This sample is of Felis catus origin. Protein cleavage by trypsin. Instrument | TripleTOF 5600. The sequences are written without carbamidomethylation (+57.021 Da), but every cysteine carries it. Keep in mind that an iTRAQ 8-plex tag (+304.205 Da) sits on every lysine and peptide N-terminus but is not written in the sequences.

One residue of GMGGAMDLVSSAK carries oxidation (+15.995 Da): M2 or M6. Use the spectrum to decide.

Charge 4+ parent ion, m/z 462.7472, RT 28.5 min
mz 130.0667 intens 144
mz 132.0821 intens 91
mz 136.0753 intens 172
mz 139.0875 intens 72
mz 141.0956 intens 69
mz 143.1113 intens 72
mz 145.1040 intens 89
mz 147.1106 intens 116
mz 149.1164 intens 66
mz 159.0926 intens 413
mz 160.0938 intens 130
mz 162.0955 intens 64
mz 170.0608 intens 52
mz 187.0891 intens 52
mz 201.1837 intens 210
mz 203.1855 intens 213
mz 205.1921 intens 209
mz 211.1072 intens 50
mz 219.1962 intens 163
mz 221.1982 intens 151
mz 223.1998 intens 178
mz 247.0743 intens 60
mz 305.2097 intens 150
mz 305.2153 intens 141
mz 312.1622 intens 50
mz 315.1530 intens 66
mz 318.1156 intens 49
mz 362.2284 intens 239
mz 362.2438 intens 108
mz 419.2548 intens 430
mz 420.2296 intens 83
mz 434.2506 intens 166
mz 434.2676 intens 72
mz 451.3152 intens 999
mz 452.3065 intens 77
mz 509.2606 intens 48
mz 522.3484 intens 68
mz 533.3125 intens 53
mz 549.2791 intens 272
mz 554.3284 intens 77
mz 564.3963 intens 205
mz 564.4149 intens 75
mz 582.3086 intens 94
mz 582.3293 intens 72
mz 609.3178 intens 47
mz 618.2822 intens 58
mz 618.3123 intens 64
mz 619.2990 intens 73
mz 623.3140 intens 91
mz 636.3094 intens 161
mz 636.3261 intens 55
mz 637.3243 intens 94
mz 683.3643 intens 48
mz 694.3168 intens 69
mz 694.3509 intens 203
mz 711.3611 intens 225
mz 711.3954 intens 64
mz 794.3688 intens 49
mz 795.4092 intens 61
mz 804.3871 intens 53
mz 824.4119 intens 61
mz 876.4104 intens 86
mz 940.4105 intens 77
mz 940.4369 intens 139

The location is M2: GM(+15.99)GGAMDLVSSAK. ion(s): b2 at 509.2606, b4 at 623.3140 and b5 at 694.3509 | fits: M2 | does not fit: M6.

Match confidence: 0.99
Peak annotations: 305.2097 [whole tag]; 362.2284 [b1]; 451.3152 [y1]; 509.2606 [b2]; 522.3484 [y2]; 623.3140 [b4]; 694.3509 [b5]; 876.4104 [b7-CH4SO]; 940.4105 [b7]